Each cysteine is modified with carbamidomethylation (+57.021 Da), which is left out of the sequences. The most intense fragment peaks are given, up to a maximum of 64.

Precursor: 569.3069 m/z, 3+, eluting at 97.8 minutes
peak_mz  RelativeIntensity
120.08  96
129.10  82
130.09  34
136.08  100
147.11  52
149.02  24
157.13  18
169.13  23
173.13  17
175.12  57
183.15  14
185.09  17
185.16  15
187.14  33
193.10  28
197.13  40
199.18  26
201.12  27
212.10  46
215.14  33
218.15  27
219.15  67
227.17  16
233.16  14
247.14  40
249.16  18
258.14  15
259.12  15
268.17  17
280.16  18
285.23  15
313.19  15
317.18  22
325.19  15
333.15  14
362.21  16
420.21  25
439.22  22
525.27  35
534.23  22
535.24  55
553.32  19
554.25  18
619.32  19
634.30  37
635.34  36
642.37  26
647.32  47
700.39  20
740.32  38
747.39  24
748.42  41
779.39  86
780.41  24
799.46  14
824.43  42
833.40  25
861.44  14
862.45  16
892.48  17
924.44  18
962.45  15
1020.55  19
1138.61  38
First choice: KTEYLLPNIVN(+0.98)SDAK (99%)
Theoretical neutral mass: 1704.8934 Da
Precursor mass error: +3.2 ppm
Matched intensity: 31%
Organism: Schistosoma mansoni
Residues the ladder does not order: K1-L5, S12-D13
Fragment annotation:
immonium Y: 136.08
y1-H2O+: 129.10
y5+: 535.24
y1+: 147.11
b6+: 748.42
y6+: 634.30
b5+: 635.34
y1-NH3+: 130.09
y2-NH3+: 201.12
y2+: 218.15
y4+: 420.21
y7+: 747.39
b14++: 780.41
internal LPN: 325.19
y8+: 861.44

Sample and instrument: Species of origin: Schistosoma mansoni. Adult worms perfused from mice at 45 days, fixed in RNAlater, microdissected; sonicated, RapiGest denaturation, reduction/alkylation, trypsin digestion; nano-LC-MS/MS DDA on Q Exactive HF, Orbitrap Fusion (CID/HCD) or Q Exactive (geLC). Experimental condition: material: male head; time: adult, 45 days after mouse infection; sex: male. Digestion of the proteins employed trypsin.